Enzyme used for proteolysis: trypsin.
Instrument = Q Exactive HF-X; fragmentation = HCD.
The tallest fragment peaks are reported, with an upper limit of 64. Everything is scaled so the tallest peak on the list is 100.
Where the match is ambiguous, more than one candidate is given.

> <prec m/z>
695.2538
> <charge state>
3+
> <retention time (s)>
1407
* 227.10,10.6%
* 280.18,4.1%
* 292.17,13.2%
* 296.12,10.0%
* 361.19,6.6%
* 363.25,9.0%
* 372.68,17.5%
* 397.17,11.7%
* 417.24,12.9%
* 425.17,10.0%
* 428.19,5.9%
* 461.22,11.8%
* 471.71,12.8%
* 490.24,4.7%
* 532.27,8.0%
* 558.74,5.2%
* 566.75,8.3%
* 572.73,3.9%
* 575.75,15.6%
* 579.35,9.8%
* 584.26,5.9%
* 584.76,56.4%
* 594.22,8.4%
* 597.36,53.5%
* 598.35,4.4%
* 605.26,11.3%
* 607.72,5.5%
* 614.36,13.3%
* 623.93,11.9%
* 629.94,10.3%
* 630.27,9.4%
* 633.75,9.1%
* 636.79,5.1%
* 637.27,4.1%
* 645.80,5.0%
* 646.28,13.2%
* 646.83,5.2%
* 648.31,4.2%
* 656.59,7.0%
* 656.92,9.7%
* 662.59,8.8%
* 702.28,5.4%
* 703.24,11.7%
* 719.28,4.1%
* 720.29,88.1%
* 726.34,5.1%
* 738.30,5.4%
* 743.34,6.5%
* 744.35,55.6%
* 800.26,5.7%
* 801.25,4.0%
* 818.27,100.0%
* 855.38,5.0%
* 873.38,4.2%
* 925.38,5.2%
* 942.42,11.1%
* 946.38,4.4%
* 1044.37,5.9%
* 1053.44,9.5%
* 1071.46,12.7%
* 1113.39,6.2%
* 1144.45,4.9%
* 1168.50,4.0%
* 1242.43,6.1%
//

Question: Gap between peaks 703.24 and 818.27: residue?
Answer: Observed 115.03, residue mass 115.03, matched to aspartate (D).

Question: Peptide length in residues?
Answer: Number of residues: 16.

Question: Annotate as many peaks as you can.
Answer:
818.27,b6
720.29,b6-98
584.76,y10-98^2+
744.35,y6
372.68,y6^2+
292.17,b2
417.24,y3
471.71,y8-98^2+
1071.46,y9-98
703.24,b5
605.26,b5-98
942.42,y8-98
227.10,int. PE
630.27,y5-17
633.75,y10^2+
662.59,prec-98^3+
594.22,int. PDDHE
532.27,y4
361.19,b3-98
1113.39,b9-98
1242.43,b10-98
428.19,y7-18^2+
1044.37,b8
800.26,b6-18
726.34,y6-18
855.38,y7-18
490.24,b4-98
946.38,b8-98
873.38,y7
280.18,y2
801.25,b6-17
1168.50,y10-98

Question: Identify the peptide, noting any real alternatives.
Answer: R(+6.02)ES(+79.97)EDDPES(+79.97)EPDDHEK(+4.03)
P(correct): 0.99

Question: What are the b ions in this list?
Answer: b2, b5, b6 and b8.

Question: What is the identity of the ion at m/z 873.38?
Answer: The ion y7 accounts for m/z 873.38: the last 7 residues (EPDDHEK), charge 1+.

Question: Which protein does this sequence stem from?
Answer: Intron Large complex component GCFC2 (GCFC2, P16383), residues 172 to 187.